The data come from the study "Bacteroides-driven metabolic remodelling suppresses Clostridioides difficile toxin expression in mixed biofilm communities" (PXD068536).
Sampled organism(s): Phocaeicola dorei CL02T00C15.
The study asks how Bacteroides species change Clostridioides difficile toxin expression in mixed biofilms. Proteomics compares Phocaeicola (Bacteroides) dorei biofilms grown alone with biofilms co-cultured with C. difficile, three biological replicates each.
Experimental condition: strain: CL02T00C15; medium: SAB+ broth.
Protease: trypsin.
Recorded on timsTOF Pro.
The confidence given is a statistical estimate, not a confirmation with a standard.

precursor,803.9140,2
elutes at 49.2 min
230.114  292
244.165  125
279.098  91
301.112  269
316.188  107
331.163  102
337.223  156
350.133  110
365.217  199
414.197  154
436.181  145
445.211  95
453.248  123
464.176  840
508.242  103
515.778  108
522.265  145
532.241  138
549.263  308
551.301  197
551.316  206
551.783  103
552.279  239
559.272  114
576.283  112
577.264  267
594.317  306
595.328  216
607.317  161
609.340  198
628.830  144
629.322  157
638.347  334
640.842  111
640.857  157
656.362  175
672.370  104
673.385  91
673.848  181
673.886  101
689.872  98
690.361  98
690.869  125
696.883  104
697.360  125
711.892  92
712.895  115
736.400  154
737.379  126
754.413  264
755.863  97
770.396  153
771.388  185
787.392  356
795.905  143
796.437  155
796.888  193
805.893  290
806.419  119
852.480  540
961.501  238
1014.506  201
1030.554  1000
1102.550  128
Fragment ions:
y2: 244.165
y9: 1030.554
y9 2+: 515.778
b3: 301.112
b4: 464.176
b5: 577.264
a4: 436.181
a5: 549.263
int. ADY: 350.133
int. ANID: 414.197
int. PYLANI: 672.370
First choice: NADYIPYLANIDPK
Probability: 90%
Chemical formula: C74H111N17O23
Bond coverage: 4 of 13
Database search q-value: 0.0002
Protein: Glutaminase (glsA, A0A5C6LCR6)
Protein positions: 29-42
Neutral mass: 1605.813 Da